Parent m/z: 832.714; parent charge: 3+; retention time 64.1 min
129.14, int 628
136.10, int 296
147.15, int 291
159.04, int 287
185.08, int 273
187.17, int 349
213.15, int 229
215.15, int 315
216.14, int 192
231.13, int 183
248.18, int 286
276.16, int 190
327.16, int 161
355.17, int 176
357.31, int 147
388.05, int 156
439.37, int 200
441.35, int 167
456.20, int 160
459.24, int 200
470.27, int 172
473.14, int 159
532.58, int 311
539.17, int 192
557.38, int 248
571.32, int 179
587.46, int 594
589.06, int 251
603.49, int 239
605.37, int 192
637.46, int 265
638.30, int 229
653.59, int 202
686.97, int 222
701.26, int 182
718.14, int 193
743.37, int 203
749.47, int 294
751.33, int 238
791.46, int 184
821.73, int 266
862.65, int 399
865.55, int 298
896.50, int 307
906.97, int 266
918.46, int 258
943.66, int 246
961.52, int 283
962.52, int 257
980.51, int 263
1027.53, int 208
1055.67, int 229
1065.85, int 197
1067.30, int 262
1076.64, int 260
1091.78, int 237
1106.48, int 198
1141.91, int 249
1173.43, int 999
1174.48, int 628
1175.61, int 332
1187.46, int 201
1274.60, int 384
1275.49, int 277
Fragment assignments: 147.15: y1, 441.35: y3, 961.52: y7, 1076.64: y8, 1173.43: y9, 587.46: y9++, 1274.60: y10, 865.55: y14++, 276.16: b2, 129.14: y1-H2O, 749.47: b6-H2O, 1106.48: b9-NH3, 653.59: b11-H2O++, 248.18: a2, 136.10: Imm-Y, 1174.48: y9 isotope, 1275.49: y10 isotope
Best match: QFSQYIKNNVTPDMMEEMYK
Confidence: 0.98
Mods: none
Molecular formula: C109H166N26O35S3
Monoisotopic mass: 2495.1171 Da
Intensity explained: 37%
Bond coverage: 8 of 19
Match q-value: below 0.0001
Species: Mus musculus

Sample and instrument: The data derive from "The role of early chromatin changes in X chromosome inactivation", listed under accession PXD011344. The sample under study is from Mus musculus. Conditions of this sample: strain: TX1072 female embryonic stem cell line or derived clone; material: embryonic stem cell nuclear extract; extract: anti-FLAG immunoprecipitation, on-bead digest. The proteins underwent trypsin digestion. Setup: Orbitrap Fusion, HCD. Low-resolution MS/MS; allow 0.5 m/z on fragment masses.